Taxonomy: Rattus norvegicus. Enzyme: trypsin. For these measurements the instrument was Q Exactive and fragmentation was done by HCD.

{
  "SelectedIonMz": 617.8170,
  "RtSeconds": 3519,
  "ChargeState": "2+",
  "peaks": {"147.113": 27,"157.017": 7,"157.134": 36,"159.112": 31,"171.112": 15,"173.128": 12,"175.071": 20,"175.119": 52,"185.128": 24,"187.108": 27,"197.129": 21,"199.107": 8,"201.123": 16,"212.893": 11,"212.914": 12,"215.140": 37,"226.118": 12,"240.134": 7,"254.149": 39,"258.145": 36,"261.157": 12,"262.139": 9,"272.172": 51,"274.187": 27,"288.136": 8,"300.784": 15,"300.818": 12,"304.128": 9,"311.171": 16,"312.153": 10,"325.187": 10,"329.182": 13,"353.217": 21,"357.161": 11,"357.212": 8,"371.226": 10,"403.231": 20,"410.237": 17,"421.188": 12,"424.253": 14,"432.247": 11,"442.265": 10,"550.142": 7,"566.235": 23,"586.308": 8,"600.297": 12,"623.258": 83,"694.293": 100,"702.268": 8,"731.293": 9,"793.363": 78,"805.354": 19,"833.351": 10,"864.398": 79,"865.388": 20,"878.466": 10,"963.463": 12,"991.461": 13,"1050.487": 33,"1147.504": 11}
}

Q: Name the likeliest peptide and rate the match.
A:
  ALSVAVAGSGSC[+57.0215]R, 0.99

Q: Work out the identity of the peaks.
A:
| m/z | ion |
|---|---|
| 175.119 | y1 |
| 566.235 | y5 |
| 623.258 | y6 |
| 694.293 | y7 |
| 793.363 | y8 |
| 864.398 | y9 |
| 963.463 | y10 |
| 1050.487 | y11 |
| 185.128 | b2 |
| 371.226 | b4 |
| 442.265 | b5 |
| 254.149 | b3-18 |
| 353.217 | b4-18 |
| 424.253 | b5-18 |
| 157.134 | a2 |
| 159.112 | int(SV-28) |
| 171.112 | int(VA) |
| 173.128 | int(LS-28) |
| 187.108 | int(SV) |
| 201.123 | int(LS) |
| 240.134 | int(SVA-18) |
| 258.145 | int(SVA) |
| 357.212 | int(SVAV) |